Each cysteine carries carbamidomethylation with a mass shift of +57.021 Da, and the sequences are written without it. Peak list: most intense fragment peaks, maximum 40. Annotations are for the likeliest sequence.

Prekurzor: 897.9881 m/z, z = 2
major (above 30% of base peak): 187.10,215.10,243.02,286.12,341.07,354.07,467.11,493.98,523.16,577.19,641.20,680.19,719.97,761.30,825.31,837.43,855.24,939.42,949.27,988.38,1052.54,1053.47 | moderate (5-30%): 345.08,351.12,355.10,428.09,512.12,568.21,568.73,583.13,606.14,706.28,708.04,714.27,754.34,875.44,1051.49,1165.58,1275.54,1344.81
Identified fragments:
mz,ion
641.20,y5+
754.34,y6+
825.31,y7+
939.42,y8+
1052.54,y9+
1165.58,y10+
583.13,y10++
215.10,b2+
286.12,b3+
187.10,a2+
Top hit: TLATDQLLNAIFM(ox)VTK
Est. probability: 99%
Competing matches: none
Mods: oxidation on M13; Elemental formula: C80H135N19O25S; Mass error: +1.1 ppm; Intensity explained: 31%; Cleavages seen: 8 of 15; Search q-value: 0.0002; Protein: ATPase-like protein (Tery_1732, Q114T0); Taxon: Trichodesmium erythraeum

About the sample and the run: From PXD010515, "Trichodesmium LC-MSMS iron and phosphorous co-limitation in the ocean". The sample was sourced from Trichodesmium erythraeum IMS101. Sample conditions: strain: IMS101. The peptides come from proteins digested with trypsin. Note that the instrument was Orbitrap Fusion. Expect fragment mass errors of up to 0.5 m/z.